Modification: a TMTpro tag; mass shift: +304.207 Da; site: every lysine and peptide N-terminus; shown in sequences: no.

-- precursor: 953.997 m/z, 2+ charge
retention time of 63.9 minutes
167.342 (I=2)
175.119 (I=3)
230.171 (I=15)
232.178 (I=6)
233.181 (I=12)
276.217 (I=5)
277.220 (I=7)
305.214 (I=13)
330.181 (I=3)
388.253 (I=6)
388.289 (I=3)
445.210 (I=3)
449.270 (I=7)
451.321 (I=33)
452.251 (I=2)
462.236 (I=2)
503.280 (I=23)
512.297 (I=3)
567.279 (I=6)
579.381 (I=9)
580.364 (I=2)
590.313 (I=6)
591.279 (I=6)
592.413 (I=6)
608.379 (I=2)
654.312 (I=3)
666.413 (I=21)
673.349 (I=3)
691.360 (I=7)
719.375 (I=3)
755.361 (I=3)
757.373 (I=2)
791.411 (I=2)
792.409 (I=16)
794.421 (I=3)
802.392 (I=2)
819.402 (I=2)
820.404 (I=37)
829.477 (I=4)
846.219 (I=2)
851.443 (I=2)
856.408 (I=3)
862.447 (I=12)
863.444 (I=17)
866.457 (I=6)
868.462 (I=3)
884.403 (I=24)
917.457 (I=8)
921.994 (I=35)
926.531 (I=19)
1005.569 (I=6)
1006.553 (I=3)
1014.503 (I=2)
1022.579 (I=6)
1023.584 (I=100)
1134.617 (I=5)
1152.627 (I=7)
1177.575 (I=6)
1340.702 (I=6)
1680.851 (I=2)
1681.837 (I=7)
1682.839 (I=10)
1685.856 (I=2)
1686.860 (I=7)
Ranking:
* M(+15.99)DSTEPPYSQK (secure, 99%)
Matched intensity: 66%
Cleavages seen: 10 of 10
Source protein: Elongation factor 1-alpha 1 (Eef1a1, P10126)
Neutral mass: 1905.979 Da
Fragment annotation: 305.214: tag ion, 445.210: internal-PPYS, 451.321: y1+, 452.251: b1+, 503.280: b2-CH4SO+, 512.297: y6++, 567.279: b2+, 579.381: y2+, 590.313: b3-CH4SO+, 654.312: b3+, 666.413: y3+, 691.360: b4-CH4SO+, 755.361: b4+, 820.404: b5-CH4SO+, 829.477: y4+, 856.408: a5+, 884.403: b5+, 917.457: b6-CH4SO+, 921.994: prec-CH4SO++, 926.531: y5+, 1005.569: y6-H2O+, 1006.553: y6-NH3+, 1023.584: y6+, 1134.617: y7-H2O+, 1152.627: y7+, 1177.575: b8-CH4SO+, 1340.702: y9+

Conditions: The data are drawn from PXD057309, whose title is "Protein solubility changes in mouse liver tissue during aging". The sample comes from Mus musculus. Recorded for this sample: run type: fraction series; material: liver; fraction: 31. Peptides were produced with trypsin as the protease. The peptide ions were fragmented by HCD; the mass spectrometer was Orbitrap Exploris 480.